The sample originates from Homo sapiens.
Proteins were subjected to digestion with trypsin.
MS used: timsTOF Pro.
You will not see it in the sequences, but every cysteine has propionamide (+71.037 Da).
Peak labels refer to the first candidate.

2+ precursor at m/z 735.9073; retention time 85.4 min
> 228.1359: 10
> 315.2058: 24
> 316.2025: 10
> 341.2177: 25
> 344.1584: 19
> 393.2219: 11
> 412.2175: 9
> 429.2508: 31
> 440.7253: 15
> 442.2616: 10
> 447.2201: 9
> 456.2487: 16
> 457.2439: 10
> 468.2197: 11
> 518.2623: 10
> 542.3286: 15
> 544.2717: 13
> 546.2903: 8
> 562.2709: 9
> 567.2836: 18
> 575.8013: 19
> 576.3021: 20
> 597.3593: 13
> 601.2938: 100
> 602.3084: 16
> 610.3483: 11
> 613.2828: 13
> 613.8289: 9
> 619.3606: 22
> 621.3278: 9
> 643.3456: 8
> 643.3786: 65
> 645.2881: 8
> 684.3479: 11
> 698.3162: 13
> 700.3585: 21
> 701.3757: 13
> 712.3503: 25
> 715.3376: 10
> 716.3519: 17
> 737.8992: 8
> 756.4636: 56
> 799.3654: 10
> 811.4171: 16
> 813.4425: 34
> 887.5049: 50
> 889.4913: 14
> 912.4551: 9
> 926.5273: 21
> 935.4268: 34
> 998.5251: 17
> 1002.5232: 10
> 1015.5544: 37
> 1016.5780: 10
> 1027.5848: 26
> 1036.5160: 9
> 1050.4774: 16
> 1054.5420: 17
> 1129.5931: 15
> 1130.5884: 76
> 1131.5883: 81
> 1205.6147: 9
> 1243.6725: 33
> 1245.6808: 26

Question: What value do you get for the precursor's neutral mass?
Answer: 1469.800 Da. Working: subtract the proton mass 1.00728 from the m/z, then multiply by 2.

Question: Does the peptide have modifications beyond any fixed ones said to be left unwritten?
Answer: Yes. Present: deamidation on N4.

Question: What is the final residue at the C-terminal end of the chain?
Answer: Lysine, i.e. K.

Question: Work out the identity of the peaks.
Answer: {"y3+": 315.2058, "y4+": 429.2508, "y5+": 542.3286, "y6+": 643.3786, "y7+": 756.4636, "y8+": 887.5049, "y9+": 1015.5544, "y10+": 1130.5884, "y11+": 1243.6725, "b2+": 228.1359, "b3+": 341.2177, "b4+": 456.2487, "b6+": 715.3376, "y4-NH3+": 412.2175, "y9-NH3+": 998.5251, "y11-NH3++": 613.8289, "b5-NH3+": 567.2836, "b6-NH3+": 698.3162, "b7-NH3+": 811.4171, "b8-NH3+": 912.4551, "y10+ isotope": 1131.5883}

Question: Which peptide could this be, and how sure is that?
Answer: NLIN[+0.9840]QMLTINPAK
Chance of being right: 0.99
Other candidates: nothing close

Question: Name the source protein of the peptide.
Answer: Calcium/calmodulin-dependent protein kinase type II subunit beta (CAMK2B, Q13554), residues 247 to 259; the same sequence is also encoded elsewhere (other genes: 1).